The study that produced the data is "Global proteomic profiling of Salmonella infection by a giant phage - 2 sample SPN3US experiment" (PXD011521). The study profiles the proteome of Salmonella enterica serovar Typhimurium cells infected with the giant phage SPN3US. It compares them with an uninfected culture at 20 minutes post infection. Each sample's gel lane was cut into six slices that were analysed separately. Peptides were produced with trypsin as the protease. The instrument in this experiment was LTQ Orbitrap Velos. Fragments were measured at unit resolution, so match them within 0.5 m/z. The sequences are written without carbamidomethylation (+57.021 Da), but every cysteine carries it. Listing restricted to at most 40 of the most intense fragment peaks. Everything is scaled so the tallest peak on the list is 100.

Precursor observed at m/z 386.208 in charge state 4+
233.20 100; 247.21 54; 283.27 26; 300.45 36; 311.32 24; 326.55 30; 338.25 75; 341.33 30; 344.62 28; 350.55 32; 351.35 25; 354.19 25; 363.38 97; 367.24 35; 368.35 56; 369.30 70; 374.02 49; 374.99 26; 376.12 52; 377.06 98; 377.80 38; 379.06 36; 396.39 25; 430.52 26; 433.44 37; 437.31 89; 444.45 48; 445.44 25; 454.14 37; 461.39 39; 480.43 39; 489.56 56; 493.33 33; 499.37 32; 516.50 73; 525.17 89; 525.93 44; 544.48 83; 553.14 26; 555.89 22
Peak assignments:
283.27: y4++
311.32: b7++
338.25: y2
437.31: y3
461.39: y8++
489.56: b11++
493.33: b5
Hits:
1) GHNALGATALAQVYR (0.98)
Mods: none; Chemical formula: C67H108N22O20; Calculated mass: 1540.8110 Da; Matched intensity: 18%; Precursor neutral mass: 1540.803 Da; Order taken from the database: G1-L5, G6-A7, T8-A11, Y14-R15